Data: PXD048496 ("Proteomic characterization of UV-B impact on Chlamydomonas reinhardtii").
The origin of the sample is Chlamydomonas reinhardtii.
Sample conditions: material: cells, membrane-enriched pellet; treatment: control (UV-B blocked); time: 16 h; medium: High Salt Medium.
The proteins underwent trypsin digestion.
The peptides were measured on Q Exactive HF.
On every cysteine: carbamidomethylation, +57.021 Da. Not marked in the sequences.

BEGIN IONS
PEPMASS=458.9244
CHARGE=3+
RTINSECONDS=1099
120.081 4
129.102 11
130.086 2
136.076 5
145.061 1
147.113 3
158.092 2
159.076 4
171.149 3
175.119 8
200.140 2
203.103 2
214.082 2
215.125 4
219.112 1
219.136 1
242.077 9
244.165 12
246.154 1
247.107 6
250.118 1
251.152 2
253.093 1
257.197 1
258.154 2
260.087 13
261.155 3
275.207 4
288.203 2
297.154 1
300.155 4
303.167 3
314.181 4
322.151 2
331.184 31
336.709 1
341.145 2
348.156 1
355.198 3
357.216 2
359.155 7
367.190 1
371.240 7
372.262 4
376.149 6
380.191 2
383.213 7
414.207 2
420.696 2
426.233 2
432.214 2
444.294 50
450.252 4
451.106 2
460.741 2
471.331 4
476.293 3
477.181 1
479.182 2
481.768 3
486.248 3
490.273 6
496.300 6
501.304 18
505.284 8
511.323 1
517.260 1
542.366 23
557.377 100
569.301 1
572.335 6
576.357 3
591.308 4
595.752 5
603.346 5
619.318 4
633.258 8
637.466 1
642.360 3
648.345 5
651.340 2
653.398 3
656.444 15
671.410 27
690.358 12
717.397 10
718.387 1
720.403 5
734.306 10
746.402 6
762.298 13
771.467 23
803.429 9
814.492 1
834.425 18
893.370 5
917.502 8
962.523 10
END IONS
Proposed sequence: DAIIKDFAPEKK [90%]
Error: -3.0 ppm; Share of listed intensity explained: 15%; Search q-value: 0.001; Neutral mass: 1373.751 Da; Order not shown by the fragments: D1-I3, D6-F7, P9-E10
Peaks accounted for:
m/z 834.425: y7
m/z 501.304: y4
m/z 129.102: y1-H2O
m/z 962.523: y8
m/z 803.429: b7
m/z 572.335: y5
m/z 159.076: a2
m/z 120.081: imm(F)
m/z 275.207: y2
m/z 300.155: b3
m/z 147.113: y1
m/z 481.768: y8(2+)
m/z 251.152: y4(2+)
m/z 130.086: y1-NH3
m/z 257.197: y2-H2O